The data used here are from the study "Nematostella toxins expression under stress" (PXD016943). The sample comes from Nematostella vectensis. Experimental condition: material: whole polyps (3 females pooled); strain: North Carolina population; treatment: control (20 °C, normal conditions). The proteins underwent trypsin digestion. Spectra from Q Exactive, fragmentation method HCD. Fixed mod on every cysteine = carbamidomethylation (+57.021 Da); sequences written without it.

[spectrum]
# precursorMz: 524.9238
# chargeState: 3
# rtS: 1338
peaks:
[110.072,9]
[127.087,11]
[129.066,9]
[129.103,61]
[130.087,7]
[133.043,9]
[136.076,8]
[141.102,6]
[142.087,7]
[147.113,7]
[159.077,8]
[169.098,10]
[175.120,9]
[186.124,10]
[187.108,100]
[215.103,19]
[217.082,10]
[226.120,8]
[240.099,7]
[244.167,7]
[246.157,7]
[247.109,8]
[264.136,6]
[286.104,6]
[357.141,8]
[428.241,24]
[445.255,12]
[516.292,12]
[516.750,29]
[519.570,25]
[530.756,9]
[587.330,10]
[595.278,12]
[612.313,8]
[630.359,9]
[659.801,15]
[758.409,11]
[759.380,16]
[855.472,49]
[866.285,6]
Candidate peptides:
#1 DVTDSAEPGASGNKPK - probable, 90%
Mods: none
Formula: C64H105N19O27
Calculated monoisotopic mass: 1571.7427 Da
Bond coverage: 5 of 15
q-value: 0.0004
Protein match: BTB domain-containing protein (NEMVEDRAFT_v1g167625, A7S880)
Residues the ladder does not order: D1-V2, T3-E7, P8-A10, S11-K14
What each peak is: y1+ at 147.113, y2+ at 244.167, y6+ at 630.359, y9+ at 855.472, y9++ at 428.241, b2+ at 215.103, y1-H2O+ at 129.103, y1-NH3+ at 130.087, a2+ at 187.108, int. PGA at 226.120